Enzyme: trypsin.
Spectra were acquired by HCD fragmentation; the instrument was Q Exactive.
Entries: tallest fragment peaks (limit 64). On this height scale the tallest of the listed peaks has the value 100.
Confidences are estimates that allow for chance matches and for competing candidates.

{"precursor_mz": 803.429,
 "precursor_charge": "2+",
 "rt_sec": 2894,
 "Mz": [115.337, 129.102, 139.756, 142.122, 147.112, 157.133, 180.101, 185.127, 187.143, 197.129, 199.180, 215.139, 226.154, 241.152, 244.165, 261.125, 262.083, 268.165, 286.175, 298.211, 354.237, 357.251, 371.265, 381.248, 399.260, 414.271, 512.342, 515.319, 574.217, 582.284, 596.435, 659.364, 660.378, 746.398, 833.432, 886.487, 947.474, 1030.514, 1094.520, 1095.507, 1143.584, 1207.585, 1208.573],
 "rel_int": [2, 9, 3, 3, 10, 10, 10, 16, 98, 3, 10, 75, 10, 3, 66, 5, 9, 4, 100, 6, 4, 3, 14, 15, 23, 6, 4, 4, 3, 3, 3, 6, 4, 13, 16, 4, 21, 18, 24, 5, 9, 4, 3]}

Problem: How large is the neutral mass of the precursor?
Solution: Subtract 1.00728 from the m/z and multiply the result by 2: 1604.843 Da.

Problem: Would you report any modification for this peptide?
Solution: Yes. To report: oxidation on M6.

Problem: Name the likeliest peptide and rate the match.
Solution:
1) TIALIM[Oxidation]NSSGSTGLPK (99%)

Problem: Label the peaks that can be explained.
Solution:
129.102,y1-H2O+
147.112,y1+
157.133,internal-IA-CO
185.127,internal-IA
187.143,a2+
197.129,b2-H2O+
215.139,b2+
226.154,y2-H2O+
244.165,y2+
261.125,internal-IM[Oxidation]
262.083,internal-M[Oxidation]N
268.165,b3-H2O+
286.175,b3+
298.211,internal-IAL
357.251,y3+
371.265,a4+
381.248,b4-H2O+
399.260,b4+
414.271,y4+
512.342,b5+
515.319,y5+
659.364,y7+
746.398,y8+
833.432,y9+
947.474,b9+
1030.514,y11-CH4SO+
1094.520,y11+
1207.585,y12+

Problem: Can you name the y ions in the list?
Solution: y1, y2, y3, y4, y5, y7, y8, y9, y11 and y12.

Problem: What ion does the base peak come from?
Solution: m/z 286.175 is assigned as b3+, that is, the first 3 residues (TIA), charge 1+.

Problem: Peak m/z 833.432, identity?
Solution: At m/z 833.432 the ion is y9+, which denotes the last 9 residues (SSGSTGLPK), charge 1+.

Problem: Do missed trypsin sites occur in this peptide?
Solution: Zero missed sites.